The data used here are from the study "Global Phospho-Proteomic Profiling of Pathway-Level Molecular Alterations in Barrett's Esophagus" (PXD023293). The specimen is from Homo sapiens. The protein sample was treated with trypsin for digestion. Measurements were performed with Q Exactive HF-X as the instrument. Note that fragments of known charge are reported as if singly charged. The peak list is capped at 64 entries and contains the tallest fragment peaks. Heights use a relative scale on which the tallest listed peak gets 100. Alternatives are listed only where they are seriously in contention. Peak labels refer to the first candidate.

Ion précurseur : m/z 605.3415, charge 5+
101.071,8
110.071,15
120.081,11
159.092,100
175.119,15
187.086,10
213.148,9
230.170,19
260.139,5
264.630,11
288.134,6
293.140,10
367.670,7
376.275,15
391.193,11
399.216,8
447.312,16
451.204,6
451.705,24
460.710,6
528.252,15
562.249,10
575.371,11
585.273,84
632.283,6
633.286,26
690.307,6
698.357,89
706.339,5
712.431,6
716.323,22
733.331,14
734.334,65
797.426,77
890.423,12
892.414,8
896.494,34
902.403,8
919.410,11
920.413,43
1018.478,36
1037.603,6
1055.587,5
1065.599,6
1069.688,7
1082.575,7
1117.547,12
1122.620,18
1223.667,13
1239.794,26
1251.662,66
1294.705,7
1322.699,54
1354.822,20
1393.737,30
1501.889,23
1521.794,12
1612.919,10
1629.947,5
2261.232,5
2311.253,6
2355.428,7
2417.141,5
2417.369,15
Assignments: 376.275 y1; 447.312 y2; 575.371 y3; 712.431 y4; 1069.688 y5; 1239.794 y7; 1354.822 y8; 1501.889 y9; 1629.947 y10; 1065.599 b5; 1122.620 b6; 1251.662 b7; 1322.699 b8; 1393.737 b9; 1521.794 b10; 2311.253 b15; 1612.919 y10-NH3; 1037.603 a5; 1223.667 a7; 1294.705 a8; 101.071 imm Q; 110.071 imm H; 120.081 imm F; 230.170 tag ion
Sequence: [TMT6plex]-K[TMT6plex]EEGYGEAAQFDGLK[TMT6plex]HQAK[TMT6plex] (prob. 99%)
Monoisotopic mass: 3021.6695 Da | Protein: Protein-arginine deiminase type-1 (PADI1, Q9ULC6) | Position in protein: 506-524 | Organism: Homo sapiens | Measured neutral mass: 3021.671 Da | Order not fixed by the main ion series: K1-Y5, G13-L14